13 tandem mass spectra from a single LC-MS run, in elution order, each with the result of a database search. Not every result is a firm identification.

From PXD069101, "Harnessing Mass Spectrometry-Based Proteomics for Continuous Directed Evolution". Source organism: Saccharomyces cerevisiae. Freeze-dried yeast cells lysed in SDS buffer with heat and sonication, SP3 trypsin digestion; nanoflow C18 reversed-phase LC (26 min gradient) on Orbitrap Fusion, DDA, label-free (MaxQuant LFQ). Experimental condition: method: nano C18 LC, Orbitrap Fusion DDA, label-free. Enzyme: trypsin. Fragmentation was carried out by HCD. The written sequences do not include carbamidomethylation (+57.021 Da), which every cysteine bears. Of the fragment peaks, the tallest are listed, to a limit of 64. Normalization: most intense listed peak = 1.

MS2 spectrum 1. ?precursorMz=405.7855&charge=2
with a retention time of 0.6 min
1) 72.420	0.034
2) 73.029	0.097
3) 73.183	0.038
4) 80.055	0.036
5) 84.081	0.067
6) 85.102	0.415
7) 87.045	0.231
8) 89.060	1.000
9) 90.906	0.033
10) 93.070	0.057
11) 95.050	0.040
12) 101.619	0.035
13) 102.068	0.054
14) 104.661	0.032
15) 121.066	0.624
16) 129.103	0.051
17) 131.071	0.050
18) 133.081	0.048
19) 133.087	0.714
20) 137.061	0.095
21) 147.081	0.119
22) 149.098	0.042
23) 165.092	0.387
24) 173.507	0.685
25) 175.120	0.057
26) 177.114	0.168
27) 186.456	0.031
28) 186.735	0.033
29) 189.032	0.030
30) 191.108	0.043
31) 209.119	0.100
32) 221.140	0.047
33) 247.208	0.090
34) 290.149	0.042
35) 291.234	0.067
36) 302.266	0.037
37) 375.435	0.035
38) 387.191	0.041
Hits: unknown

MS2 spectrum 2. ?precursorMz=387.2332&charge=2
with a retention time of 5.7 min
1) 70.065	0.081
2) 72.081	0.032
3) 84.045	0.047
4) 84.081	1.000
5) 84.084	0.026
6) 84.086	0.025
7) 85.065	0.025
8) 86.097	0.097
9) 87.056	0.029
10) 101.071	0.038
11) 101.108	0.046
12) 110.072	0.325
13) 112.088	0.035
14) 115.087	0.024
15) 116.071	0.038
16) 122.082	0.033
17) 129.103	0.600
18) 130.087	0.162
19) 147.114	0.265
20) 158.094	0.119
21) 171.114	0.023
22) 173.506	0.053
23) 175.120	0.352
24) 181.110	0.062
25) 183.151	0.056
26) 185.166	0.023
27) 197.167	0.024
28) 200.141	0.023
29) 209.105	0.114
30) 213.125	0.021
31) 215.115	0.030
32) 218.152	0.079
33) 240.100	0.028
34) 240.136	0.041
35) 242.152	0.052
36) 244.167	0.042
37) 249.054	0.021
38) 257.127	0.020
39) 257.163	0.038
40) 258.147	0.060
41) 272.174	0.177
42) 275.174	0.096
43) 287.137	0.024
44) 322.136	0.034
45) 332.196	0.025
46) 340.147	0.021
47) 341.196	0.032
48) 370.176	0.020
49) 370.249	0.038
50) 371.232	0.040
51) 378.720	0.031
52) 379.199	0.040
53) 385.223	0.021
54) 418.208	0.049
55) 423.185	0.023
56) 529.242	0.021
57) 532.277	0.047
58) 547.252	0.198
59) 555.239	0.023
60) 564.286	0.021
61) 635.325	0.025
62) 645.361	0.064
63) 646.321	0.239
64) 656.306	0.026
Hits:
1. KAANIEK - 45%
2. KAADAGLK - 10%
Fragment annotation (first sequence): 84.045 is immonium E-H2O, 84.081 is immonium K-NH3, 86.097 is immonium L/I, 87.056 is immonium N, 101.108 is a1, 129.103 is y1-H2O, 130.087 is y1-NH3, 147.114 is y1, 200.141 is b2, 258.147 is y2-H2O, 371.232 is y3-H2O, 378.720 is precursor-NH3^2, 385.223 is b4, 645.361 is y6

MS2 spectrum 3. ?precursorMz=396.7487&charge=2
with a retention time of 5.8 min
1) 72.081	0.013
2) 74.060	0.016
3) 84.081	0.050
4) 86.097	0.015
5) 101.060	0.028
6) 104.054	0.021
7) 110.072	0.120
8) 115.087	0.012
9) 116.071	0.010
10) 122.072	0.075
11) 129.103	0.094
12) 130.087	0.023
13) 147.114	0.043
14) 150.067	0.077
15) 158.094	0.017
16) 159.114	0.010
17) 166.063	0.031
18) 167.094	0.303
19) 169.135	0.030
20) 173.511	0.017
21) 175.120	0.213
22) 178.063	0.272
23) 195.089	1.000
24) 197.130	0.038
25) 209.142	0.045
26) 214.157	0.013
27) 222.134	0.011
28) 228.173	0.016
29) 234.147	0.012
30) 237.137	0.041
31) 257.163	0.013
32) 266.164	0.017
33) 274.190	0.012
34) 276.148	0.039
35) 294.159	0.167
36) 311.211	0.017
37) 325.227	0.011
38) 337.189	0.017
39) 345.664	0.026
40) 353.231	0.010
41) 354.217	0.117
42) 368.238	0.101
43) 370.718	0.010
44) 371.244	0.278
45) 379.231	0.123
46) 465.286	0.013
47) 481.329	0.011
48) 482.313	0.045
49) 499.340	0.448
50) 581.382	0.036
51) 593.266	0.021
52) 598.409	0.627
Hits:
1. GHVKPVR - 99%
Fragment annotation: 72.081 is immonium V, 84.081 is immonium K-NH3, 110.072 is immonium H, 158.094 is y1-NH3, 167.094 is a2, 169.135 is int. PV-CO, 175.120 is y1, 195.089 is b2, 197.130 is int. PV, 209.142 is int. HV-CO, 228.173 is int. VK, 237.137 is int. HV, 257.163 is y2-NH3, 266.164 is a3, 274.190 is y2, 276.148 is b3-H2O, 294.159 is b3, 325.227 is int. VKP, 353.231 is y3-H2O, 354.217 is y3-NH3, 368.238 is y6^2, 371.244 is y3, 481.329 is y4-H2O, 482.313 is y4-NH3, 499.340 is y4, 581.382 is y5-NH3, 598.409 is y5

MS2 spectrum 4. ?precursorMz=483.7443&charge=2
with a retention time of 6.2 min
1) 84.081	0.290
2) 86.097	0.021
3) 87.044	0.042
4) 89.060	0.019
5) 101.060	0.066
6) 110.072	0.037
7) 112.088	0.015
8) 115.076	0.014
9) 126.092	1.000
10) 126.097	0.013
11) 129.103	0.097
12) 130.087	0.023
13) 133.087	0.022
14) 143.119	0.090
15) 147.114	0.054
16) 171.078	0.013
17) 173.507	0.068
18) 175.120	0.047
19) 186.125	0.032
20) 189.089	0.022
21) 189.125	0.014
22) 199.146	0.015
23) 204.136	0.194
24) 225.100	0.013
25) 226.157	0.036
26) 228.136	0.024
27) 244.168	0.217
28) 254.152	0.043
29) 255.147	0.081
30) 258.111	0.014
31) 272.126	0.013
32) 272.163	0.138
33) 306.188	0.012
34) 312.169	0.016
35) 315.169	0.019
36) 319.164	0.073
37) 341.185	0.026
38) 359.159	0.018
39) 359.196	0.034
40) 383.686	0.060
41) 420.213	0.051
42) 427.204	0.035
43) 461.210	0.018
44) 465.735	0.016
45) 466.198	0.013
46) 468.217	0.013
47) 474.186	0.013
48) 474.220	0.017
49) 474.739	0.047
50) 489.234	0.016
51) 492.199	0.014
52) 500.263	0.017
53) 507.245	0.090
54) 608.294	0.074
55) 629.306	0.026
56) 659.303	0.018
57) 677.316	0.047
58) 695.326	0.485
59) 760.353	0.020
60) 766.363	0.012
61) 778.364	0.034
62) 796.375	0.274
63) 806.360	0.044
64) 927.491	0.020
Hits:
1. KTEESSTGK - 60%
2. LSHENNPR - 20%
Fragment annotation (first sequence): 84.081 is immonium K-NH3, 129.103 is y1-H2O, 130.087 is y1-NH3, 147.114 is y1, 186.125 is y2-H2O, 204.136 is y2, 341.185 is b3-H2O, 359.196 is b3, 474.739 is precursor-H2O^2, 608.294 is y6

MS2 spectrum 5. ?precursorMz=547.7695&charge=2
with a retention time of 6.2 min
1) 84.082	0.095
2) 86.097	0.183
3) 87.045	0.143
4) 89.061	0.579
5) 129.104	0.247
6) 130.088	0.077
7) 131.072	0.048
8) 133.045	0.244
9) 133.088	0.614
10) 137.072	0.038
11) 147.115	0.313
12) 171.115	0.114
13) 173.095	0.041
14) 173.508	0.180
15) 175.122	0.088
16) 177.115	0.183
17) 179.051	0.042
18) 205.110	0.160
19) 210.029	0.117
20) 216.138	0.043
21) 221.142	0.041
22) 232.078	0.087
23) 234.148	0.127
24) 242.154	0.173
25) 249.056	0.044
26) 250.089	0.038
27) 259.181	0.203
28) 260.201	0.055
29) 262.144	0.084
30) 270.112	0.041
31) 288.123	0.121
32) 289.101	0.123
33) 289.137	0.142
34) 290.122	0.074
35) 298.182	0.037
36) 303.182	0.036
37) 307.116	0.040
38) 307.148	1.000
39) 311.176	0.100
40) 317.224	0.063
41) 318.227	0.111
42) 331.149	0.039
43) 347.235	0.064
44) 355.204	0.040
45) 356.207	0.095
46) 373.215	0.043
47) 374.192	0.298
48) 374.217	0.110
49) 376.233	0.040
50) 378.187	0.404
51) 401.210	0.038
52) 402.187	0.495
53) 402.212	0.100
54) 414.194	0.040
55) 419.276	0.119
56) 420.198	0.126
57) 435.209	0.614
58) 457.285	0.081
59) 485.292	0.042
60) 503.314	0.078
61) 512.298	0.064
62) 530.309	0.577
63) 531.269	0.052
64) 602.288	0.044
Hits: none found

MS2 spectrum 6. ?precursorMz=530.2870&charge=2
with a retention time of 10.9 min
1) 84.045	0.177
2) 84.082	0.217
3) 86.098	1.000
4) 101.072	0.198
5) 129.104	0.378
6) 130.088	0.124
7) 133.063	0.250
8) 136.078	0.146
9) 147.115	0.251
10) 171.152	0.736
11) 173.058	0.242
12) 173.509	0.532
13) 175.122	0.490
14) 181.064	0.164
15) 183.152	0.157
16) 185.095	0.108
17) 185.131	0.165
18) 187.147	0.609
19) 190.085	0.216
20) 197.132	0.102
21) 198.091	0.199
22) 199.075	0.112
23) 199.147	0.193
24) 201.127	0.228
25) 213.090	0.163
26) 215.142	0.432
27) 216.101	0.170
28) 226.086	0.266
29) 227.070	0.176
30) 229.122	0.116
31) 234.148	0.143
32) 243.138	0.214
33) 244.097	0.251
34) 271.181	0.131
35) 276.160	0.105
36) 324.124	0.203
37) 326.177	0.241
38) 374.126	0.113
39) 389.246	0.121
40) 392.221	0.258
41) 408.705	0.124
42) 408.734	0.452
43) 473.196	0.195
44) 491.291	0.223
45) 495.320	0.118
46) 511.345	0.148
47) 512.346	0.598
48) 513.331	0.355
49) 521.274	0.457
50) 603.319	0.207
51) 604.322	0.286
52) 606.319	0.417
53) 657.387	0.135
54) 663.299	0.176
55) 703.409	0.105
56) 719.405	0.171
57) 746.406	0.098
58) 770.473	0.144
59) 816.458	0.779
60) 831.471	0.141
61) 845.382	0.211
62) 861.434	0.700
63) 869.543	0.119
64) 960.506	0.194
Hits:
1. VVDEEVIEK - 99%
Source protein: ATP-dependent RNA helicase DBP3 (DBP3, P20447)
Fragment annotation: 84.045 is immonium E-H2O, 84.082 is immonium K-NH3, 86.098 is immonium L/I, 129.104 is y1-H2O, 130.088 is y1-NH3, 147.115 is y1, 171.152 is a2, 199.147 is b2, 276.160 is y2, 374.126 is int. DEE, 389.246 is y3, 473.196 is int. VDEE, 746.406 is y6, 861.434 is y7, 960.506 is y8

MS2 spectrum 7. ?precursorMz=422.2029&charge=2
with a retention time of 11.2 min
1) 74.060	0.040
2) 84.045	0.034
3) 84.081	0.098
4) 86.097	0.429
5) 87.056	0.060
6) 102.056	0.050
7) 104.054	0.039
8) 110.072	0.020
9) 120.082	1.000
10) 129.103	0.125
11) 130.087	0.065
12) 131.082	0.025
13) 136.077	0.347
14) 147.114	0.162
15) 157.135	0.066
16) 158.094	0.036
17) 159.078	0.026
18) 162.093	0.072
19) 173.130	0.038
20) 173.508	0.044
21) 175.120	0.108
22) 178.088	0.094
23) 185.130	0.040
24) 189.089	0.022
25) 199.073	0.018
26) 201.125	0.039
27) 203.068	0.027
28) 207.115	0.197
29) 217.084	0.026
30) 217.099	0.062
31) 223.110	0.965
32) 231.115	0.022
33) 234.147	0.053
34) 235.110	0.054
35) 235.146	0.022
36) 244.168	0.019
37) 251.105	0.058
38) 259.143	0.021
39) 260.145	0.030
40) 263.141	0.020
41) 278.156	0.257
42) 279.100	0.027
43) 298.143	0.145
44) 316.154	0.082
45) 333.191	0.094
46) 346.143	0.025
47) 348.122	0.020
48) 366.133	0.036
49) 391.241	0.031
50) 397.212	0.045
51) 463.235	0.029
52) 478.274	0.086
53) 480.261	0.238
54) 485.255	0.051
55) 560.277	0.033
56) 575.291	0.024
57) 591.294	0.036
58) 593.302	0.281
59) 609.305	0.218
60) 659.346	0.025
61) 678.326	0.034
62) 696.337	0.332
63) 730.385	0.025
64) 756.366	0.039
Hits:
1. SYDSIMK - 99%
Source protein: Ras-related protein SEC4 (SEC4, P07560)
Fragment annotation: 84.081 is immonium K-NH3, 86.097 is immonium L/I, 104.054 is immonium M, 129.103 is y1-H2O, 130.087 is y1-NH3, 136.077 is immonium Y, 147.114 is y1, 173.130 is int. SI-CO, 201.125 is int. SI, 203.068 is int. DS, 223.110 is a2, 251.105 is b2, 260.145 is y2-H2O, 278.156 is y2, 279.100 is int. YD, 298.143 is int. DSI-H2O, 316.154 is int. DSI, 348.122 is b3-H2O, 366.133 is b3, 391.241 is y3, 478.274 is y4, 575.291 is y5-H2O, 593.302 is y5, 756.366 is y6

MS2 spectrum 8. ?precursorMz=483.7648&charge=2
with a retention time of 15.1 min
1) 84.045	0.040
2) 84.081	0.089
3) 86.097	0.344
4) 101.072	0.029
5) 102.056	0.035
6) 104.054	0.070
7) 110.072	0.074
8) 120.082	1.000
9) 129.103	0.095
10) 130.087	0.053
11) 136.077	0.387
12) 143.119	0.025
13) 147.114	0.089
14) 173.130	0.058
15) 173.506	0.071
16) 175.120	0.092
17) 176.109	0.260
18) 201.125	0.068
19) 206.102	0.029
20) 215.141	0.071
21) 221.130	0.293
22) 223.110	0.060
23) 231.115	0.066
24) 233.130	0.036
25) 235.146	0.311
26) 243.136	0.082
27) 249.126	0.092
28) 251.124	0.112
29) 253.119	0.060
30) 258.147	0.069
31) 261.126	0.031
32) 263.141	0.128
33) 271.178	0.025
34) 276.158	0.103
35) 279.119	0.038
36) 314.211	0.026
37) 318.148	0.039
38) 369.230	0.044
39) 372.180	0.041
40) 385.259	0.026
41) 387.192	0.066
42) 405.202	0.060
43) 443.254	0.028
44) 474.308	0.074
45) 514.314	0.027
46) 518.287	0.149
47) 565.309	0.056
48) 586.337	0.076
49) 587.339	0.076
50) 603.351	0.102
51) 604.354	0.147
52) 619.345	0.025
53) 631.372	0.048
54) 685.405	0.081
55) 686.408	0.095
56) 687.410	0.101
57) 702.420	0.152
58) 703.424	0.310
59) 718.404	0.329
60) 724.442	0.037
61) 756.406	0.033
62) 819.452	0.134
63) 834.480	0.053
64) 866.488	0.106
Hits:
1. FTSILEEK - 99%
Source protein: Acetylornithine aminotransferase, mitochondrial (ARG8, P18544)
Fragment annotation: 84.045 is immonium E-H2O, 84.081 is immonium K-NH3, 86.097 is immonium L/I, 102.056 is immonium E, 120.082 is immonium F, 129.103 is y1-H2O, 130.087 is y1-NH3, 147.114 is y1, 173.130 is int. SI-CO, 201.125 is int. SI, 215.141 is int. LE-CO, 221.130 is a2, 231.115 is b2-H2O, 243.136 is int. LE, 249.126 is b2, 258.147 is y2-H2O, 276.158 is y2, 314.211 is int. SIL, 318.148 is b3-H2O, 372.180 is int. LEE, 387.192 is y3-H2O, 405.202 is y3, 443.254 is int. SILE, 518.287 is y4, 631.372 is y5, 718.404 is y6, 819.452 is y7

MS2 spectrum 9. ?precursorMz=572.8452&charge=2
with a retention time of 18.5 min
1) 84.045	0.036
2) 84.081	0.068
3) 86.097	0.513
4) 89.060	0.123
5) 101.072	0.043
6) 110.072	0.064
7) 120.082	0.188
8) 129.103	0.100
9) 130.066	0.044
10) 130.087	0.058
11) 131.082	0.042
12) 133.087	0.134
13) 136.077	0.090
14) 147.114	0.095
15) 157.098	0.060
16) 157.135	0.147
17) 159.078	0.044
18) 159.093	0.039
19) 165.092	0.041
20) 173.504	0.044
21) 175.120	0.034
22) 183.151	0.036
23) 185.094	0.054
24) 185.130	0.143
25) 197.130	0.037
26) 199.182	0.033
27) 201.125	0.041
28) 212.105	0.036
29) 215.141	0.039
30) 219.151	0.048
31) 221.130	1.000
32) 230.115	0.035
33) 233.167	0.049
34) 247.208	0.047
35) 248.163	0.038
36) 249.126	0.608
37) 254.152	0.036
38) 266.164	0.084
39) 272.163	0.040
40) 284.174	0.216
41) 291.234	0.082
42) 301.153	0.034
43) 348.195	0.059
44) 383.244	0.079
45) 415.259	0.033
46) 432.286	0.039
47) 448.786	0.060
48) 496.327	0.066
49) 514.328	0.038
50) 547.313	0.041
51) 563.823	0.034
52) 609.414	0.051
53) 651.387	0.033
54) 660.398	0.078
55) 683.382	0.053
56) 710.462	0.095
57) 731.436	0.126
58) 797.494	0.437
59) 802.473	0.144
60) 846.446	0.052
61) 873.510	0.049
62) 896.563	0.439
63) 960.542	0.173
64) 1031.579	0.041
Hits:
1. TFVSTLLVHK - 99%
Source protein: Dethiobiotin synthetase (BIO4, P53630)
Fragment annotation: 84.081 is immonium K-NH3, 86.097 is immonium L/I, 110.072 is immonium H, 120.082 is immonium F, 129.103 is y1-H2O, 130.087 is y1-NH3, 147.114 is y1, 197.130 is int. TL-H2O, 215.141 is int. TL, 221.130 is a2, 249.126 is b2, 266.164 is y2-H2O, 284.174 is y2, 348.195 is b3, 383.244 is y3, 415.259 is int. STLL, 448.786 is y8^2, 496.327 is y4, 609.414 is y5, 710.462 is y6, 797.494 is y7, 896.563 is y8

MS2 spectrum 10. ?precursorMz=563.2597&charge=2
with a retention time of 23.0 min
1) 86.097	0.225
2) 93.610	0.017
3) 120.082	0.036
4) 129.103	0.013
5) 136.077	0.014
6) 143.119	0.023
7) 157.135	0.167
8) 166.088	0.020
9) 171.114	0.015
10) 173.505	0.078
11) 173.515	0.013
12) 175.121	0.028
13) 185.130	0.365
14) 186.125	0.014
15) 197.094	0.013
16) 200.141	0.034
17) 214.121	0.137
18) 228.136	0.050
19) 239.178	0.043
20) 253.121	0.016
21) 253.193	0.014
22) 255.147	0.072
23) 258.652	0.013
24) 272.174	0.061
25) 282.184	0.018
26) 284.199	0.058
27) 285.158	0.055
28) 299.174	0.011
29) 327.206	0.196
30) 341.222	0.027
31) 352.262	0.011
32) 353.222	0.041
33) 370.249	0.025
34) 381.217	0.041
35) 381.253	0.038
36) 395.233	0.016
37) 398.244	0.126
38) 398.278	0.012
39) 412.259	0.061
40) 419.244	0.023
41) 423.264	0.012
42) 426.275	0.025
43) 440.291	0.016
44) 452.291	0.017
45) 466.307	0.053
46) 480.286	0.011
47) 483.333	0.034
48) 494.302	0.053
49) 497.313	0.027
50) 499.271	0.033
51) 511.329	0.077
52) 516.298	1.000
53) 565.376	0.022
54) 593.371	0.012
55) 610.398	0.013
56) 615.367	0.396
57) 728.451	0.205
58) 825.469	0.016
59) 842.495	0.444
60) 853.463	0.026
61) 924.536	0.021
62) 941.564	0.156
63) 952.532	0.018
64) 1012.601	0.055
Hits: no peptide assigned

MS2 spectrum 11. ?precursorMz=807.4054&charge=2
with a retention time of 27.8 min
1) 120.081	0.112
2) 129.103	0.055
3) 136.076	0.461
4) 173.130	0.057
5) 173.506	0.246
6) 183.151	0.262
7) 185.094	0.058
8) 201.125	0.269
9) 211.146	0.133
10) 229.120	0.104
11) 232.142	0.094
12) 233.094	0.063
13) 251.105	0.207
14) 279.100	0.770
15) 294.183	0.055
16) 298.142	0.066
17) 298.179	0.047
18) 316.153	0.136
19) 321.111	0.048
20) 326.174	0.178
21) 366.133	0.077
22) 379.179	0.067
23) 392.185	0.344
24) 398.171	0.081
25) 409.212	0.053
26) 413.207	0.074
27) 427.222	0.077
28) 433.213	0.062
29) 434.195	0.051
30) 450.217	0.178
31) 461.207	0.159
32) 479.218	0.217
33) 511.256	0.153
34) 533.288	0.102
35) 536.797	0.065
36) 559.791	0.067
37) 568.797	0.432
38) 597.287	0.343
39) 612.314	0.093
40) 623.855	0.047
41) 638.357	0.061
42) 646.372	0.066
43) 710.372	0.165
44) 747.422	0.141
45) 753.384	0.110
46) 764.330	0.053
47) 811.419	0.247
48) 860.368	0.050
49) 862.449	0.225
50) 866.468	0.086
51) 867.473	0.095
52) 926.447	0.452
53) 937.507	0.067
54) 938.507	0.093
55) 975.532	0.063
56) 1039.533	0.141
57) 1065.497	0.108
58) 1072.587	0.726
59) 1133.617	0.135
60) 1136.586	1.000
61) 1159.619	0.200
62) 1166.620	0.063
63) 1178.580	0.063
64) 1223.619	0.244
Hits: not identified

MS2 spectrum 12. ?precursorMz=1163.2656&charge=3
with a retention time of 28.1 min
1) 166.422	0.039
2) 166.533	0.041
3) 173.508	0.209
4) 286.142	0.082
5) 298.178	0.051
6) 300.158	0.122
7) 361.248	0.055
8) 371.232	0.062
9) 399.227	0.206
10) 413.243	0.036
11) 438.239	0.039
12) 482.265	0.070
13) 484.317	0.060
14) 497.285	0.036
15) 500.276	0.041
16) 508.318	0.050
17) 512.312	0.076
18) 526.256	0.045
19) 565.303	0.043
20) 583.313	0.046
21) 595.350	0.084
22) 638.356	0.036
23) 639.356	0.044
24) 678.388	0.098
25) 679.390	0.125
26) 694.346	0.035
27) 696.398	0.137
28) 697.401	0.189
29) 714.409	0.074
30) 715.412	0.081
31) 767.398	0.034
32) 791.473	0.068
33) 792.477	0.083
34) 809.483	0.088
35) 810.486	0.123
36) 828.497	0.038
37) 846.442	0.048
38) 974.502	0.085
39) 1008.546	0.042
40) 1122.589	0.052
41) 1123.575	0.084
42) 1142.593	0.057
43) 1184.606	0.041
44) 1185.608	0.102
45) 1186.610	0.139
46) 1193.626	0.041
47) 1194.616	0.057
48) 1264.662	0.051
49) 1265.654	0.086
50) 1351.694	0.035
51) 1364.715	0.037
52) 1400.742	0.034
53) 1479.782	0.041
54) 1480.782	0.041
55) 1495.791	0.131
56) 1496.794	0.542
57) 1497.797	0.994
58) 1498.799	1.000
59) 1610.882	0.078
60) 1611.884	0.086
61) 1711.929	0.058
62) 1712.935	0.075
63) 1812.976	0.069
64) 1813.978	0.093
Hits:
1. FIELSQQQPAPVEAEITGGEVAANGDNTLFTIK - 90%
Source protein: Actin-related protein 2/3 complex subunit 2 (ARC35, P53731)
Fragment annotation: 361.248 is y3, 508.318 is y4, 846.442 is b7, 974.502 is b8, 1008.546 is y9, 1122.589 is y10, 1142.593 is b10, 1193.626 is y11, 1264.662 is y12

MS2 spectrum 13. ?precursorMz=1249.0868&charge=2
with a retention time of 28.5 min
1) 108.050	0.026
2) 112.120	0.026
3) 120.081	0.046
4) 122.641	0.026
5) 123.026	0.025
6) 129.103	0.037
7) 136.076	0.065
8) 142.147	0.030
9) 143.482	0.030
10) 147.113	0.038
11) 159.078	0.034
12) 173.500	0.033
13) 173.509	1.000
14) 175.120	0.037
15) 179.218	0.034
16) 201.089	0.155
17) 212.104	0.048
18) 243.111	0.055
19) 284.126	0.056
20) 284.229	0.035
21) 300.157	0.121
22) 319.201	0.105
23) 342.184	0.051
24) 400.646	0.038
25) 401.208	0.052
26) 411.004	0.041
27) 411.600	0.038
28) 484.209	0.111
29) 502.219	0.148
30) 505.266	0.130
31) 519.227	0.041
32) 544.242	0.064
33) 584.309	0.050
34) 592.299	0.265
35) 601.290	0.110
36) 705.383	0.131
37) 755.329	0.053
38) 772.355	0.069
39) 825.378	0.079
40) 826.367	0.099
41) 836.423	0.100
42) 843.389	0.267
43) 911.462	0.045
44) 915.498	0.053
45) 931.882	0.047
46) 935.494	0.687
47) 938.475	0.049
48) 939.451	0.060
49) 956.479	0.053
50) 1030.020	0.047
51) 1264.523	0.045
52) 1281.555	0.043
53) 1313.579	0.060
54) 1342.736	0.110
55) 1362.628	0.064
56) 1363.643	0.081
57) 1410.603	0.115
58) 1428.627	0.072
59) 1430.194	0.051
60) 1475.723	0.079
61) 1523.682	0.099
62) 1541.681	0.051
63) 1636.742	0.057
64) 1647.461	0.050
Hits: no confident match